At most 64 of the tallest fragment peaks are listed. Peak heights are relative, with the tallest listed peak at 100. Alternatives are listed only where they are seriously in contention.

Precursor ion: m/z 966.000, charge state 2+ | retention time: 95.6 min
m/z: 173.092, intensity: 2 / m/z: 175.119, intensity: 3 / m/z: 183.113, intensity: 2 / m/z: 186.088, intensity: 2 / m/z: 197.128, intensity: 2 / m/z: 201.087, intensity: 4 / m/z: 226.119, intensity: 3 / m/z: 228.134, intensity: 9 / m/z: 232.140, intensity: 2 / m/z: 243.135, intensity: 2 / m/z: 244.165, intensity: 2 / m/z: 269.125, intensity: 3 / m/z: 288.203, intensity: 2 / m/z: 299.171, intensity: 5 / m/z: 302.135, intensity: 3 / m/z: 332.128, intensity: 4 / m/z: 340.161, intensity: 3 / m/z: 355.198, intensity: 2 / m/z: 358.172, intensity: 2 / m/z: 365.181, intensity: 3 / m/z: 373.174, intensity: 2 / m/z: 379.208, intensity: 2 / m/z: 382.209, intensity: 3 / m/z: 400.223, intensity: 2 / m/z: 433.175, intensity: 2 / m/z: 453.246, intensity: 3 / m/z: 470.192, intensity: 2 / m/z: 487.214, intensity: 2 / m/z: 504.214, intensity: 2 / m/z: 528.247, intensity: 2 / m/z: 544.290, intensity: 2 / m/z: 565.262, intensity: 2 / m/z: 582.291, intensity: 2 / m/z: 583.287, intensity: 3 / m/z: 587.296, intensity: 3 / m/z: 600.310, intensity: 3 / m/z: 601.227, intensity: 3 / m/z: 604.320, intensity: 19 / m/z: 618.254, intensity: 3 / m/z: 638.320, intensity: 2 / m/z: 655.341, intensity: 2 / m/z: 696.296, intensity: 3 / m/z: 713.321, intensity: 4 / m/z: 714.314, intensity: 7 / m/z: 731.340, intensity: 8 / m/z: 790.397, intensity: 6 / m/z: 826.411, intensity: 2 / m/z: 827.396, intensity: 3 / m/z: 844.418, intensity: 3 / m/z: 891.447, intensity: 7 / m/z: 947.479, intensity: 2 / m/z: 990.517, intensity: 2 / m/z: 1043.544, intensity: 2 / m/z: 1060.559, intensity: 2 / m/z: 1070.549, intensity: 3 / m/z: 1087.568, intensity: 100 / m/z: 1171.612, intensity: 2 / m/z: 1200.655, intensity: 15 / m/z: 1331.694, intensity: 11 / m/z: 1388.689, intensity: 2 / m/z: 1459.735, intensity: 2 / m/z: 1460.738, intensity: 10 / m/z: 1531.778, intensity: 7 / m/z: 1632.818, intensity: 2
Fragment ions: 175.119: y1+ +R, 232.140: y2+ +G, 379.208: y3+ +F, 604.320: y5+ +PQ, 790.397: y6+ +W, 891.447: y7+ +T, 990.517: y8+ +V, 1087.568: y9+ +P, 544.290: y9++, 1200.655: y10+ +I, 1331.694: y11+ +M, 1460.738: y12+ +E, 1531.778: y13+ +A, 1632.818: y14+ +T, 228.134: b2+ +LN, 299.171: b3+ +A, 400.223: b4+ +T, 731.340: b7+ +AEM, 844.418: b8+ +I, 587.296: y5-NH3+, 1070.549: y9-NH3+, 382.209: b4-H2O+, 453.246: b5-H2O+, 582.291: b6-H2O+, 713.321: b7-H2O+, 714.314: b7-NH3+, 826.411: b8-H2O+, 827.396: b8-NH3+, 173.092: int AT, 186.088: int NA, 197.128: int PV, 201.087: int AE, 226.119: int PQ, 302.135: int TAE, 332.128: int AEM, 358.172: int NATA, 373.174: int ATAE, 433.175: int TAEM
Best hit: LNATAEMIPVTWPQFGR
Certainty: 99%
Alternative assignments: nothing close
Intensity explained: 82%
Bonds covered: 14 of 16
Source protein: Glycine dehydrogenase (decarboxylating) (gcvP, Q1D7X2)
Species: Myxococcus xanthus
Precursor neutral mass: 1929.985 Da
Order taken from the database: L1-N2, P13-Q14

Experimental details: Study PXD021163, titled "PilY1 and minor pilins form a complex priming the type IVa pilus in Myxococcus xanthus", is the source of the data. The biological material was derived from Myxococcus xanthus DK 1622. Recorded for this sample: strain: DK1622 derivative. The digest was prepared with trypsin. Data acquired on Q Exactive.